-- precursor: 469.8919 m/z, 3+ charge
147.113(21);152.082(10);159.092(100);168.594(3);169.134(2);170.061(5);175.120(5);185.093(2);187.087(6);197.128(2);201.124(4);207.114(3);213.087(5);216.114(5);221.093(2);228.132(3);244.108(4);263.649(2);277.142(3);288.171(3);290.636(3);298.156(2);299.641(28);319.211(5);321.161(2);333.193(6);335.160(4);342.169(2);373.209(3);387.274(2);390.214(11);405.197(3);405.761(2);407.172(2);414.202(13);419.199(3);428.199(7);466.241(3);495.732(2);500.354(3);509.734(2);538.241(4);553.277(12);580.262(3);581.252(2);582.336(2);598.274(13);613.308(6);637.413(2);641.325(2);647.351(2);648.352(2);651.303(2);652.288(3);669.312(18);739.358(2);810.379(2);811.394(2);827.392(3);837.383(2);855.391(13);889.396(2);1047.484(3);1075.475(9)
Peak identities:
147.113 → y_1 +K
333.193 → y_2 +W
390.214 → y_3 +G
553.277 → y_4 +Y
277.142 → y_4^2+
739.358 → y_5 +W
168.594 → b_2^2+ +[Acetyl]-HR
598.274 → b_4 +FD
299.641 → b_4^2+
669.312 → b_5 +A
335.160 → b_5^2+
855.391 → b_6 +W
428.199 → b_6^2+
509.734 → b_7^2+ +Y
1075.475 → b_8 +G
538.241 → b_8^2+
580.262 → b_4-18
581.252 → b_4-17
290.636 → b_4-18^2+
651.303 → b_5-18
652.288 → b_5-17
837.383 → b_6-18
419.199 → b_6-18^2+
152.082 → a_1
827.392 → a_6
1047.484 → a_8
216.114 → internal-GW-28
221.093 → internal-YG
244.108 → internal-GW
407.172 → internal-WYG
159.092 → imm W
First choice: [Acetyl]-HRFDAWYGWK - 90%
Elemental formula: C69H86N18O15
Monoisotopic mass: 1406.6520 Da
Intensity explained: 74%
Cleavages seen: 7 of 9
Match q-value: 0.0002
Protein match: Lysozyme (P48816)
Location: 115-124
Precursor neutral mass: 1406.654 Da
Residues whose order the peaks leave open: H1-R2, F3-D4

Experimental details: The sample was sourced from Bombyx mori. Conditions of this sample: material: whole animal; time: pupa, day 3 post-pupation; stage: pupa. Protein cleavage by trypsin. Spectra from Orbitrap Exploris 480, fragmentation method HCD.